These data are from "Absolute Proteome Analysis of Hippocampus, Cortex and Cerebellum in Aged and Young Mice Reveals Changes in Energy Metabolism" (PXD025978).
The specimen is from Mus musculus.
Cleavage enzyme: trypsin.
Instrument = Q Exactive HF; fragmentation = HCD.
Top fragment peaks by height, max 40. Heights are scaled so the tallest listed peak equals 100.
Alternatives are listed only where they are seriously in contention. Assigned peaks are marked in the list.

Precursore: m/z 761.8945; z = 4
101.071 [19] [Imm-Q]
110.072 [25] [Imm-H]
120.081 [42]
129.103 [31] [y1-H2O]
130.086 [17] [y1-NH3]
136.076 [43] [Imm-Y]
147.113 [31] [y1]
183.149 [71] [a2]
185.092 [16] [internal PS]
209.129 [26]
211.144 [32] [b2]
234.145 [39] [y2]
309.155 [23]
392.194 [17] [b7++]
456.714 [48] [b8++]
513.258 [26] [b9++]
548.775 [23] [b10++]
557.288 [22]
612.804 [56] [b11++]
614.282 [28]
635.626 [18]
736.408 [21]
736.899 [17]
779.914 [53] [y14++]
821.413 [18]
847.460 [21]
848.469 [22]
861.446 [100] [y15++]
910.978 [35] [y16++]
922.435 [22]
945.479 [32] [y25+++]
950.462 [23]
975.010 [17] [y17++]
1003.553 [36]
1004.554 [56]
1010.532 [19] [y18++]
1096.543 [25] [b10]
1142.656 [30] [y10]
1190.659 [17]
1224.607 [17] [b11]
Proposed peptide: PLSNAYHELAQVYSTNNPSELRNLVSK (90%)
Modified residues: none
Chemical formula: C133H210N38O44
Theoretical neutral mass: 3043.5363 Da
Precursor error: +4.1 ppm
Matched intensity: 67%
Measured neutral mass: 3043.549 Da
Order not fixed by the main ion series: P1-L2, S3-H7, S14-N17, P18-V25